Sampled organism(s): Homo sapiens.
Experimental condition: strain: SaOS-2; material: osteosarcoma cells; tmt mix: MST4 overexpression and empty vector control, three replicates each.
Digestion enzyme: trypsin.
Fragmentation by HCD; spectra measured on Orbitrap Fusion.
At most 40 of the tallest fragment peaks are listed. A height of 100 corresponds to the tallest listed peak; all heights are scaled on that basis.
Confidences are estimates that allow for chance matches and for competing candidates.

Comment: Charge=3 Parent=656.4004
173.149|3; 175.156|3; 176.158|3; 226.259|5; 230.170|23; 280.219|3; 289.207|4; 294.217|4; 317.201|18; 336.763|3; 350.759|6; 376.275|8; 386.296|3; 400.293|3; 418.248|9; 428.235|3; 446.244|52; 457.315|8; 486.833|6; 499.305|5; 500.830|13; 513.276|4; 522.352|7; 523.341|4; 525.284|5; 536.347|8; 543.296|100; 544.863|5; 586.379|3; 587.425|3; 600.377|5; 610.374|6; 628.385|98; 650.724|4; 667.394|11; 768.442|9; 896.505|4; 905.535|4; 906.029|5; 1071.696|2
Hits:
1) (+229.16)-K(+229.16)IVNSAQTGSFK(+229.16)	very high
Modifications: a TMT 6/10/11-plex tag on the N-terminus, a TMT 6/10/11-plex tag on K1 and a TMT 6/10/11-plex tag on K12 | Chemical formula: C80[13C]12H154N19[15N]3O24 | Calculated monoisotopic mass: 1966.1820 Da | Error: -1.3 ppm | Intensity explained: 26% | Backbone bonds with an ion: 11 of 11 | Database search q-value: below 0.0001 | Order not fixed by the main ion series: none
Fragment ions:
173.149|3 unassigned; 175.156|3 unassigned; 176.158|3 unassigned; 226.259|5 unassigned; 230.170|23 cleaved tag; 280.219|3 unassigned; 289.207|4 unassigned; 294.217|4 b1(2+); 317.201|18 unassigned; 336.763|3 unassigned; 350.759|6 b2(2+); 376.275|8 y1; 386.296|3 unassigned; 400.293|3 b3(2+); 418.248|9 unassigned; 428.235|3 unassigned; 446.244|52 unassigned; 457.315|8 b4(2+); 486.833|6 unassigned; 499.305|5 unassigned; 500.830|13 b5(2+); 513.276|4 unassigned; 522.352|7 unassigned; 523.341|4 y2; 525.284|5 unassigned; 536.347|8 b6(2+); 543.296|100 unassigned; 544.863|5 unassigned; 586.379|3 unassigned; 587.425|3 b1; 600.377|5 b7(2+); 610.374|6 y3; 628.385|98 unassigned; 650.724|4 prec-NH3(3+); 667.394|11 y4; 768.442|9 y5; 896.505|4 y6; 905.535|4 unassigned; 906.029|5 unassigned; 1071.696|2 b6